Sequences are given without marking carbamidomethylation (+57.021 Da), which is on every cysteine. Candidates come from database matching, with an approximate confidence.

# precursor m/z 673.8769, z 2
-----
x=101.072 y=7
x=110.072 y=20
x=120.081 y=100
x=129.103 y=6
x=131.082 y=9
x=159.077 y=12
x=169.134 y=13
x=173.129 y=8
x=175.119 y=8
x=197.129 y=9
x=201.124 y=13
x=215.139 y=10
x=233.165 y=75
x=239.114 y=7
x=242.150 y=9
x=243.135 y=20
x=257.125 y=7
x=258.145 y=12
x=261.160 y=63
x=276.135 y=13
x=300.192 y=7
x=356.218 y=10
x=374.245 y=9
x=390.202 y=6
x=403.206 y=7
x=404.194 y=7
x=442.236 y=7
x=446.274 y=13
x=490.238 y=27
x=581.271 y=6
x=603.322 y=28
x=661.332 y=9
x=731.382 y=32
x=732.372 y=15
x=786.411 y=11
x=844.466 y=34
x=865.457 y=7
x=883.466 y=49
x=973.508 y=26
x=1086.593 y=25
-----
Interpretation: FLLELQISNNR
Estimated probability: 99%
Other contenders: none
Modifications: none | Matched intensity: 68% | From protein: Ribonuclease inhibitor (RNH1, P13489) | Location: 342-352 | Taxon: Homo sapiens | Residues the ladder does not order: F1-L2
Annotation: 101.07 -> Q immonium, 120.08 -> F immonium, 173.13 -> internal-IS-CO, 175.12 -> y1, 201.12 -> internal-IS, 215.14 -> internal-LE-CO, 233.17 -> a2, 242.15 -> internal-LQ, 243.14 -> internal-LE, 261.16 -> b2, 356.22 -> internal-LLE, 374.25 -> b3, 403.21 -> y3, 490.24 -> y4, 603.32 -> y5, 731.38 -> y6, 844.47 -> y7, 973.51 -> y8, 1086.59 -> y9

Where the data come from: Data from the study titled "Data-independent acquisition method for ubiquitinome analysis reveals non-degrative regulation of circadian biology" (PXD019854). Taxonomy: Homo sapiens. Sample conditions: strain: U2OS; material: cells; treatment: MG132 (proteasome inhibitor); dose: 10 µM; time: 4 h; medium: DMEM with 10% fetal bovine serum; extract: diGly (K-ε-GG) antibody enrichment; fraction: pool P2. Cleaved with trypsin. Tandem mass spectra were obtained on Q Exactive by means of HCD fragmentation.